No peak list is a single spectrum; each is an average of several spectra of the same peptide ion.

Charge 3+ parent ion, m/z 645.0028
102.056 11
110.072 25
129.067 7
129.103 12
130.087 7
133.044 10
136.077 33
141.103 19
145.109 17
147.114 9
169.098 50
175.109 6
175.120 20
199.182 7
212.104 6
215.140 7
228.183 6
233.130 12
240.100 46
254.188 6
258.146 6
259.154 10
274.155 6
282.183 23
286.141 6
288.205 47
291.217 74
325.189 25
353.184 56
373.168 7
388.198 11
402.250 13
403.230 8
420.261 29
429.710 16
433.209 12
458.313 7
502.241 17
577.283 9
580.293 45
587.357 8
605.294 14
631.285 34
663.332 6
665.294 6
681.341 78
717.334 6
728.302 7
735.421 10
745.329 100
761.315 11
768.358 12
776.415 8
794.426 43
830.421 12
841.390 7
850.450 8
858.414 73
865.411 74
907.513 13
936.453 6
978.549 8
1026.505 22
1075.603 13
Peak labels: 291.22 is y1 +K(itraq4) | 420.26 is y2 +E | 580.29 is y3 +C(cam) | 681.34 is y4 +T | 794.43 is y5 +L | 907.51 is y6 +I | 978.55 is y7 +A | 1075.60 is y8 +P | 259.15 is b1 +(itraq4)-N | 388.20 is b2 +E | 502.24 is b3 +N | 631.29 is b4 +E | 745.33 is b5 +N | 858.41 is b6 +L | 1026.51 is b8 +PA | 402.25 is y2-H2O | 403.23 is y2-NH3 | 663.33 is y4-H2O | 776.42 is y5-H2O | 728.30 is b5-NH3 | 841.39 is b6-NH3 | 717.33 is a5 | 830.42 is a6 | 141.10 is int PA-CO | 169.10 is int PA | 215.14 is int LT | 282.18 is int LPA | 325.19 is int NLP | 102.06 is immonium E | 133.04 is immonium C(cam) | 145.11 is intact tag
Sequences that fit: {"(itraq4)-NENENLPAILTC(cam)EK(itraq4)": "99%"}
Chemical formula: C76[13C]6H137N21[15N]2O28S
Monoisotopic mass: 1931.9866 Da
Intensity explained: 61%
Cleavages seen: 13 of 13
Order not fixed by the main ion series: none

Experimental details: Origin (species): Plasmodium falciparum. The technique used to fragment the peptides was HCD.